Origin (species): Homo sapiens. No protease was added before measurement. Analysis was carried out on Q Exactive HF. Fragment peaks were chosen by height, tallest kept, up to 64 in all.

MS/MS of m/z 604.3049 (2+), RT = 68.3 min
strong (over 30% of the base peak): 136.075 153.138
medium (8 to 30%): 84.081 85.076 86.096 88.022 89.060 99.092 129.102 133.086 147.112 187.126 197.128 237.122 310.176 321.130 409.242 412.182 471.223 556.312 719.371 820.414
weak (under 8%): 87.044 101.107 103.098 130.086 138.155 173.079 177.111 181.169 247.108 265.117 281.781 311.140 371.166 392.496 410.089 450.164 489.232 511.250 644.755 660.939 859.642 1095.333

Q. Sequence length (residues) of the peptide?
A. Residues: 9.

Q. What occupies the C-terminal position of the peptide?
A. K = lysine.

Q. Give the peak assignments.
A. 84.081: imm K-17, 86.096: imm L/I, 101.107: imm K, 129.102: y1-18, 130.086: y1-17, 136.075: imm Y, 147.112: y1, 197.128: a2, 237.122: internal-YT-28, 247.108: internal-YT-18, 265.117: internal-YT, 310.176: y2, 311.140: internal-YF, 409.242: y3, 412.182: internal-TYF, 471.223: b4-18, 489.232: b4, 511.250: internal-TYFV, 556.312: y4, 719.371: y5, 820.414: y6

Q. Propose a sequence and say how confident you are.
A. [Gln->pyro-Glu]-QIYTYFVYK (prob. 0.99)

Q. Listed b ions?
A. b4.

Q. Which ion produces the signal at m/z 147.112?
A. m/z 147.112 corresponds to y1, i.e. the last residue (K), charge 1+.

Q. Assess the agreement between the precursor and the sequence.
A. Expected m/z 604.3053; deviation -0.7 ppm.